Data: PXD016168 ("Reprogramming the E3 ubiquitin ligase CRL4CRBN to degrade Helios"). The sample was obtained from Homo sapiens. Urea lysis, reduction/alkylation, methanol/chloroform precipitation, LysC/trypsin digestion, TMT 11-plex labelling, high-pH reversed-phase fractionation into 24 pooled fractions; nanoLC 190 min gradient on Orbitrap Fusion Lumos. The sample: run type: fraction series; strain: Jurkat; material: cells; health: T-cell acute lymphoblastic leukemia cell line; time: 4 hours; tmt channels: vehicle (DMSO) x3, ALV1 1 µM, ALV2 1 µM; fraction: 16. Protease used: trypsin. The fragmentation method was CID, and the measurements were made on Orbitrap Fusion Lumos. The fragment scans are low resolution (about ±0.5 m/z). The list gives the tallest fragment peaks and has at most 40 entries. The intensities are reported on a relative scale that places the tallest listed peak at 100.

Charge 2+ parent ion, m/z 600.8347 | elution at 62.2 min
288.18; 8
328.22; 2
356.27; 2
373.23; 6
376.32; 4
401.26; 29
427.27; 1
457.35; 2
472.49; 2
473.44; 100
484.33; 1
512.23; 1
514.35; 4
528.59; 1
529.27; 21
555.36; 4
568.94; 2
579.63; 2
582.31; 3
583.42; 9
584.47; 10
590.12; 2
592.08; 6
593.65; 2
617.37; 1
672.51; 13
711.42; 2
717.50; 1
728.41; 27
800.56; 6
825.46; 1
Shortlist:
1. [Acetyl]-MNLQAQPK[TMT6plex] [confident, 99%]
Modified residues: acetylation on the N-terminus and a TMT 6/10/11-plex tag on K8
Formula: C49[13C]4H90N13[15N]O15S
Error: +1.1 ppm
Matched intensity: 91%
From protein: Mitotic deacetylase-associated SANT domain protein (MIDEAS, Q6PJG2)
Location: 1-8
Species: Homo sapiens
Precursor neutral mass: 1199.655 Da
Order not fixed by the main ion series: A5-Q6
Fragment ions:
b2	288.18
a3	373.23
y1	376.32
b3	401.26
y6++	457.35
y2	473.44
y7++	514.35
b4	529.27
b5-H2O	582.31
y3-H2O or b5-NH3	583.42
y3-NH3	584.47
precursor-H2O++	592.08
y4	672.51
b6-NH3	711.42
b6	728.41
y5	800.56
b7	825.46